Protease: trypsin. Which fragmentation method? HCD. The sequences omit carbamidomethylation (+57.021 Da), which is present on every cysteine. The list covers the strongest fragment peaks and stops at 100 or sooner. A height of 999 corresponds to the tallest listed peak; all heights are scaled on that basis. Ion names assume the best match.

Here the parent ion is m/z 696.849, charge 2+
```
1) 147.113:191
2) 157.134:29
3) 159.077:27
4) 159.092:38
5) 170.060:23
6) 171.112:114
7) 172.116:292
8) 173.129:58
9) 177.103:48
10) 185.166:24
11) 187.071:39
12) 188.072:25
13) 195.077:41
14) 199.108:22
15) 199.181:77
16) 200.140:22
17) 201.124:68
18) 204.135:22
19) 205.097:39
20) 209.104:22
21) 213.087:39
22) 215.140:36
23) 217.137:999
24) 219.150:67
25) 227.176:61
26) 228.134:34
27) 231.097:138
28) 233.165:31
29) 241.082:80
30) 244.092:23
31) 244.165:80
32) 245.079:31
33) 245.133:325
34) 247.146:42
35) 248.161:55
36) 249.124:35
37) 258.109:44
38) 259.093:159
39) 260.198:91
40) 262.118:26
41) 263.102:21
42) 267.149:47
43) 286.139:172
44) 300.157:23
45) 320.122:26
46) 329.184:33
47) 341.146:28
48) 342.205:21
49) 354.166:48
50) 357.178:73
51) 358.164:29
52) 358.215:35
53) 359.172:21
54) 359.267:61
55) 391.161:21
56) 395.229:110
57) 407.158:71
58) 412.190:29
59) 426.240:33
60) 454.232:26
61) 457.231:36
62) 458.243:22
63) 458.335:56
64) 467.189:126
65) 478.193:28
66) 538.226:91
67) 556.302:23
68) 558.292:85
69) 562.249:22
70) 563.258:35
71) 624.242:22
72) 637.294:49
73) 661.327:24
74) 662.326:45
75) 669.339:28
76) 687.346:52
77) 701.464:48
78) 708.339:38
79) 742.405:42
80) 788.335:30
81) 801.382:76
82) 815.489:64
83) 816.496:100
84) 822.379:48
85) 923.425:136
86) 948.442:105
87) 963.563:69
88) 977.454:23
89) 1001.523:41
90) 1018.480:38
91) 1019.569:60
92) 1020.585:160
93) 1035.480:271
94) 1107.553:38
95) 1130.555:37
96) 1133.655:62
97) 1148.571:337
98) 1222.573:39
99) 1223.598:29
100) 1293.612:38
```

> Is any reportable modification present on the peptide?
The answer is no.

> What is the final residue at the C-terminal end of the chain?
Lysine, K.

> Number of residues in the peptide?
Peptide length = 11 residues.

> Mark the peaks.
  147.113 y1 +K
  248.161 y2 +T
  395.229 y3 +F
  558.292 y4 +Y
  687.346 y5 +E
  801.382 y6 +N
  948.442 y7 +F
  1035.480 y8 +S
  1148.571 y9 +L
  245.133 b2 +MI
  358.215 b3 +L
  1130.555 y9-H2O
  217.137 a2
  391.161 internal FNE
  407.158 internal NEY
  412.190 internal YFT
  478.193 internal SFNE

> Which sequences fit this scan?
MILSFNEYFTK
Assignment confidence: confident, 99%

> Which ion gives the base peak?
It is a2 at m/z 217.137: the first 2 residues (MI), charge 1+, minus CO.

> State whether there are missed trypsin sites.
No site was missed.